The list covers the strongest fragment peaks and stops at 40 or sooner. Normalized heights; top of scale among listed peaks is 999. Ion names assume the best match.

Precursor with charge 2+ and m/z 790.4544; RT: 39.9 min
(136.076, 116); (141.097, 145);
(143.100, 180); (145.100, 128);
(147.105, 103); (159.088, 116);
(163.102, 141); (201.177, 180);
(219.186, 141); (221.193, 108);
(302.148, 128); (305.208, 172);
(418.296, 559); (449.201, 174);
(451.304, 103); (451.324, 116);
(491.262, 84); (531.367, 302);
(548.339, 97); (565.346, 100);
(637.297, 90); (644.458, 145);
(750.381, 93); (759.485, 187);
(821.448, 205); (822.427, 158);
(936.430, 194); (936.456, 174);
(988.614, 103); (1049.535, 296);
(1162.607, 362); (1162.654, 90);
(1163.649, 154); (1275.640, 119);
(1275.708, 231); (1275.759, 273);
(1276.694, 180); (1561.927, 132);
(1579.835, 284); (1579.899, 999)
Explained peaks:
ion	m/z
y5	637.30
y6	750.38
y8	936.46
y9	1049.54
y10	1162.61
b1	418.30
b2	531.37
b3	644.46
b4	759.49
parent	1579.90
imm(Y)	136.08
intact tag	305.21
What it could be:
  [iTRAQ8plex]-IILDALGQYNR | secure, 99%
Modifications: an iTRAQ 8-plex tag on the N-terminus
Elemental formula: C64[13C]7H118N19[15N]O20
Precursor mass error: -5.9 ppm
Cleavages seen: 6 of 10
Protein match: 3-methyl-2-oxobutanoate hydroxymethyltransferase (panB, A0A097QWE2)
Taxon: Thermococcus eurythermalis
Observed mass: 1578.894 Da

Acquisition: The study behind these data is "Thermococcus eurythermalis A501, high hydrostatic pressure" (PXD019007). This one is from Thermococcus eurythermalis. Proteins were cut into peptides with trypsin. Tandem mass spectra were obtained on TripleTOF 5600.